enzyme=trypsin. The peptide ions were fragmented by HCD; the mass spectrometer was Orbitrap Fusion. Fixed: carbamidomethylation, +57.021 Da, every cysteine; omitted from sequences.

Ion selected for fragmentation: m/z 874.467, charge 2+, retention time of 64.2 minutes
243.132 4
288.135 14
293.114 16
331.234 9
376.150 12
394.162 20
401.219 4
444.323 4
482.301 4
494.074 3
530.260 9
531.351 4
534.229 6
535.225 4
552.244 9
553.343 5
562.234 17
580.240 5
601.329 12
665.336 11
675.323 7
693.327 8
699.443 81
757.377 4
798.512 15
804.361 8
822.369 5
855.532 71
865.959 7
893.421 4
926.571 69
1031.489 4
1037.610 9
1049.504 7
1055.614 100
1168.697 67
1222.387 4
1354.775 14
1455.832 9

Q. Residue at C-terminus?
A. K, that is, lysine.

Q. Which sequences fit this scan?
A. YETWLEAGVPASILAK [0.99]

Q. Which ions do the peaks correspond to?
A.
m/z 288.135: int(TW)
m/z 293.114: b2
m/z 331.234: y3
m/z 376.150: b3-18
m/z 394.162: b3
m/z 401.219: int(TWL)
m/z 444.323: y4
m/z 482.301: int(PASIL)
m/z 530.260: int(ETWL)
m/z 531.351: y5
m/z 552.244: a4
m/z 562.234: b4-18
m/z 580.240: b4
m/z 665.336: a5
m/z 675.323: b5-18
m/z 693.327: b5
m/z 699.443: y7
m/z 798.512: y8
m/z 804.361: b6-18
m/z 822.369: b6
m/z 855.532: y9
m/z 865.959: precursor-17^2+
m/z 926.571: y10
m/z 1031.489: b9-18
m/z 1037.610: y11-18
m/z 1049.504: b9
m/z 1055.614: y11
m/z 1168.697: y12
m/z 1354.775: y13
m/z 1455.832: y14

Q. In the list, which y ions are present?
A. y3, y4, y5, y7, y8, y9, y10, y11, y12, y13 and y14.

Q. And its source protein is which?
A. Uncharacterized protein (FEAC_09580, A0A0D8FVX7), residues 104 to 119.

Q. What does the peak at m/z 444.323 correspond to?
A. The annotation at m/z 444.323 is y4, which stands for the last 4 residues (ILAK), charge 1+.